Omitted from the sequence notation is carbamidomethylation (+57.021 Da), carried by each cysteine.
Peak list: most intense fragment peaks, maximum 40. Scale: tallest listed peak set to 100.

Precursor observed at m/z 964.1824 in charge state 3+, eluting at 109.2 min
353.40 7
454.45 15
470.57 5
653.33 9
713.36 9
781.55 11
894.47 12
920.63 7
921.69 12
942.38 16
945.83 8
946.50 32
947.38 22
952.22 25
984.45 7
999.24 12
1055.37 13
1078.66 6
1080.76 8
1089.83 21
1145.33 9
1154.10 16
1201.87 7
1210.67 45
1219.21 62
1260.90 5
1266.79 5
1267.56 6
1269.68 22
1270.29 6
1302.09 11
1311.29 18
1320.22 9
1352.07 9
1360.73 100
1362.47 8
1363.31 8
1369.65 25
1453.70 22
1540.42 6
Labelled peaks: 353.40 -> y3+; 454.45 -> y4+; 653.33 -> y6+; 713.36 -> b6+; 781.55 -> y7+; 894.47 -> y8+; 942.38 -> b18++; 946.50 -> y18++; 999.24 -> b19++; 1055.37 -> b20++; 1078.66 -> y10+; 1080.76 -> y21-H2O++; 1089.83 -> y21++; 1154.10 -> y22++; 1210.67 -> y23++; 1219.21 -> b23++; 1260.90 -> b24-H2O++; 1267.56 -> y24++; 1269.68 -> b24++; 1311.29 -> b25-H2O++; 1320.22 -> b25++; 1360.73 -> b26-H2O++; 1369.65 -> b26++; 1453.70 -> b13+
Hits:
1) DELILEGNDIELVSNSAALIQQATTVK(+6) [99%]
Modifications: a heavy SILAC label on K27
Formula: C118[13C]6H210N32O46
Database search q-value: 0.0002

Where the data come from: Organism of origin: Mus musculus. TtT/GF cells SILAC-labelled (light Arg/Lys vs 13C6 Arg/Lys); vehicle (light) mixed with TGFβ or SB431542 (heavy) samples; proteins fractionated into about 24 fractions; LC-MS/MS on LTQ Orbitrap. Experimental condition: strain: TtT/GF; material: cultured cells; silac mix: vehicle (light) and TGFβ (heavy); fraction: fraction 1. Protease used: trypsin. Spectra from LTQ Orbitrap. The fragment scans are low resolution (about ±0.5 m/z).